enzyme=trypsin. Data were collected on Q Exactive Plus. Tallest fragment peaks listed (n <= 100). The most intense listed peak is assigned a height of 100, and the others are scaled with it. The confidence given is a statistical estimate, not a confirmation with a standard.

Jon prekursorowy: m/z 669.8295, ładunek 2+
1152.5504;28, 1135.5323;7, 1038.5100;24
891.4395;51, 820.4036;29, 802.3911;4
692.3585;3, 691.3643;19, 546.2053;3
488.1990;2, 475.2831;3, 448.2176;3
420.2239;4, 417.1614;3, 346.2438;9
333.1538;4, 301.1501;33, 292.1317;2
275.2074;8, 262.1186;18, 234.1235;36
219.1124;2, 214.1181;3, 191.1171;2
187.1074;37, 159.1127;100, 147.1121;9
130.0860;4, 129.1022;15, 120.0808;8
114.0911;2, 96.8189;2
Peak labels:
* 147.1121 = y1
* 275.2074 = y2
* 346.2438 = y3
* 475.2831 = y4
* 691.3643 = y6
* 820.4036 = y7
* 891.4395 = y8
* 1038.5100 = y9
* 1152.5504 = y10
* 187.1074 = b2
* 301.1501 = b3
* 448.2176 = b4
* 129.1022 = y1-H2O
* 130.0860 = y1-NH3
* 802.3911 = y7-H2O
* 1135.5323 = y10-NH3
* 159.1127 = a2
* 420.2239 = a4
* 191.1171 = internal FA-CO
* 214.1181 = internal VN
* 219.1124 = internal FA
* 234.1235 = internal NF-CO
* 262.1186 = internal NF
* 333.1538 = internal NFA
* 417.1614 = internal AESE
* 120.0808 = imm F
Assignment: SVNFAESEEAKK (very strong)
Modifications: none; Molecular formula: C57H91N15O22; Theoretical neutral mass: 1337.6463 Da; Explained intensity: 97%; Backbone bonds with an ion: 9 of 11; Specificity: one end was not made by the enzyme